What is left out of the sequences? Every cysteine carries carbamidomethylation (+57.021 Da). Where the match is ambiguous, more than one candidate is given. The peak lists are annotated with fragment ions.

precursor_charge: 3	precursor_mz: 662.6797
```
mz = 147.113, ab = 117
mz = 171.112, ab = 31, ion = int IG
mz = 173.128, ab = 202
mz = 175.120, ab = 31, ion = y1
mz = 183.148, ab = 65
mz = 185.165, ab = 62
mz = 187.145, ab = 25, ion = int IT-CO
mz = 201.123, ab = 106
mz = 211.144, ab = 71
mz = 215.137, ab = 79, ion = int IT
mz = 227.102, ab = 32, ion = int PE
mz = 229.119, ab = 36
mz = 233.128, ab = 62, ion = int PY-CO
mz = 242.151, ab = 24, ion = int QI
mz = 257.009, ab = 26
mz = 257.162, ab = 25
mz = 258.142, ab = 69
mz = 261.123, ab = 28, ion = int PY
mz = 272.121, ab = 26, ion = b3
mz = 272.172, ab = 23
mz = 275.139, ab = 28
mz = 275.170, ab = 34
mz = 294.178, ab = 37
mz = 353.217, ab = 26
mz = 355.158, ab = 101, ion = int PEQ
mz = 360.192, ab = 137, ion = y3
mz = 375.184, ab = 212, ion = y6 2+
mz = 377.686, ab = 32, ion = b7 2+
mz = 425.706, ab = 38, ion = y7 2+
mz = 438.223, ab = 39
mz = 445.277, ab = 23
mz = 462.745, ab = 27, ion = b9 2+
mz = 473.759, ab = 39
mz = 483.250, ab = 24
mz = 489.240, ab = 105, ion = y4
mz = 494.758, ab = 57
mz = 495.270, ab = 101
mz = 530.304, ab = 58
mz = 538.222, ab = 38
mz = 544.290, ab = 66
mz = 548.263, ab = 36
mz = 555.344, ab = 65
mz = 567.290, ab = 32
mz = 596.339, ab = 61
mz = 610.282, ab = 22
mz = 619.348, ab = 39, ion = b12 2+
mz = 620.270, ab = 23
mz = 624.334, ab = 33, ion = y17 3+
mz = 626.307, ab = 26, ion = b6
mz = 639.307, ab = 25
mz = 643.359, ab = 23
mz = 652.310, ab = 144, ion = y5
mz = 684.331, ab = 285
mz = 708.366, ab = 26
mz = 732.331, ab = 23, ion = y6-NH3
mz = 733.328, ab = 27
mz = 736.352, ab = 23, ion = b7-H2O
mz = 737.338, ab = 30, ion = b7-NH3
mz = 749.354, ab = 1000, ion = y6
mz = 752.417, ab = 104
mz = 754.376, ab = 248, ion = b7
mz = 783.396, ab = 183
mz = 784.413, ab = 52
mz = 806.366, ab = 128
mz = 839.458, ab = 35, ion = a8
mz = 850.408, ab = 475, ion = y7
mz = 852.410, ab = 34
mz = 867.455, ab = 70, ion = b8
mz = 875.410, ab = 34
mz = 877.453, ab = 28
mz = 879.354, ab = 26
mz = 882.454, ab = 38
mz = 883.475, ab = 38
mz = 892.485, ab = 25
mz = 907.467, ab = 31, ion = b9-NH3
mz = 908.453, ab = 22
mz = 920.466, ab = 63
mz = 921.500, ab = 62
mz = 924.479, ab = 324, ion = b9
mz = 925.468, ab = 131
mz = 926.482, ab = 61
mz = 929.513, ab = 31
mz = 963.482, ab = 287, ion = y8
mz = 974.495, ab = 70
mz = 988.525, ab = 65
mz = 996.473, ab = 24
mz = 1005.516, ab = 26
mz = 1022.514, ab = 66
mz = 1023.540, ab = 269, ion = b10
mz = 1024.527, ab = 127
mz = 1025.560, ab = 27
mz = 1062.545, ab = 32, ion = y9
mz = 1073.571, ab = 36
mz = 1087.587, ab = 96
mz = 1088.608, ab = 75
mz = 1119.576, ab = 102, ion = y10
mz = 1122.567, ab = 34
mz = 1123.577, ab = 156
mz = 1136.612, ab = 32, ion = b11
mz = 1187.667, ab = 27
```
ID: DGVKPEQIGVITPYEGQR [secure, 99%]
Modified residues: none | Molecular formula: C87H140N24O29 | Theoretical neutral mass: 1985.0218 Da | Error: -2.3 ppm | Matched intensity: 52% | Bonds covered: 13 of 17 | Organism: Saccharomyces cerevisiae | Residues whose order the peaks leave open: G2-V3, K4-E6, G16-Q17

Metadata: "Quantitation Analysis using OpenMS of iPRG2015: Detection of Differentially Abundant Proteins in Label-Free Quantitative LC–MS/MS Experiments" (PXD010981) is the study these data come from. Taxonomy: Saccharomyces cerevisiae. Experimental condition: strain: S288c (ATCC 204508); material: tryptic digest of whole cells with spiked-in protein digests; spike-in mixture: sample 1. Protein cleavage by trypsin. Instrument: Q Exactive (fragmentation by HCD).